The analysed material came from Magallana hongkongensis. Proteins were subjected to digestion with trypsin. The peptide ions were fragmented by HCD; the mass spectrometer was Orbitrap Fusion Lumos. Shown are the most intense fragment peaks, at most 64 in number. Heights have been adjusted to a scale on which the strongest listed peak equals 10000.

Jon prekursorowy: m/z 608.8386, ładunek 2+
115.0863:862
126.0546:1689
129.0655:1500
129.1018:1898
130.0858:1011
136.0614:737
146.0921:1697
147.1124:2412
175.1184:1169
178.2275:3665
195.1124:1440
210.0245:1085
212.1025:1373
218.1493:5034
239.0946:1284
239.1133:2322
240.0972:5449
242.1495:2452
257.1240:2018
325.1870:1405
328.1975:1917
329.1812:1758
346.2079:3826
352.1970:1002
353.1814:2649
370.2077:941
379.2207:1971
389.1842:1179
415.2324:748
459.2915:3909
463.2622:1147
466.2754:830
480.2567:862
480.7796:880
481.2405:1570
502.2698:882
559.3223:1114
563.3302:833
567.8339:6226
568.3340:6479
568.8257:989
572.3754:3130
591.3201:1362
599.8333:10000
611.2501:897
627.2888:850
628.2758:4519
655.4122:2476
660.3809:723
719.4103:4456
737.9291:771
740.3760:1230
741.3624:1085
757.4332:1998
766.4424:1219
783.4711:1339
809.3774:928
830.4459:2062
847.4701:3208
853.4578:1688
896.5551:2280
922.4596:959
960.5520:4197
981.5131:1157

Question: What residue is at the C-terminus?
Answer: K, lysine.

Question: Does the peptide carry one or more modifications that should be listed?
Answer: Yes. What should be reported: oxidation on M5.

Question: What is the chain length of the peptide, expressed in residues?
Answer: Residues: 10.

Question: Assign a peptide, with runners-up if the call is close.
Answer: QQLQM[+15.9949]LLQAK
ID confidence: 0.99

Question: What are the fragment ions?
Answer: 147.1124: y(1); 218.1493: y(2); 346.2079: y(3); 459.2915: y(4); 572.3754: y(5); 719.4103: y(6); 847.4701: y(7); 960.5520: y(8); 480.7796: y(8)^2+; 257.1240: b(2); 370.2077: b(3); 129.1018: y(1)-18; 130.0858: y(1)-17; 328.1975: y(3)-18; 329.1812: y(3)-17; 655.4122: y(6)-64; 783.4711: y(7)-64; 830.4459: y(7)-17; 896.5551: y(8)-64; 239.1133: b(2)-18; 240.0972: b(2)-17; 352.1970: b(3)-18; 353.1814: b(3)-17; 480.2567: b(4)-18; 481.2405: b(4)-17; 627.2888: b(5)-18; 628.2758: b(5)-17; 740.3760: b(6)-18; 741.3624: b(6)-17; 853.4578: b(7)-18; 981.5131: b(8)-18; 599.8333: prec-18^2+; 242.1495: internal-QL; 389.1842: internal-LQM[+15.9949]; 502.2698: internal-LQM[+15.9949]L

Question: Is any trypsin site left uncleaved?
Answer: No site was missed.

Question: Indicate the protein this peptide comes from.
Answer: Deleted in malignant brain tumors 1 protein (A0A8W8LGV2, Magallana gigas), residues 177 to 186 (not unique: other genes encoding it, 1).

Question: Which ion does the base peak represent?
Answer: m/z 599.8333 represents prec-18^2+, namely the whole peptide after loss of water.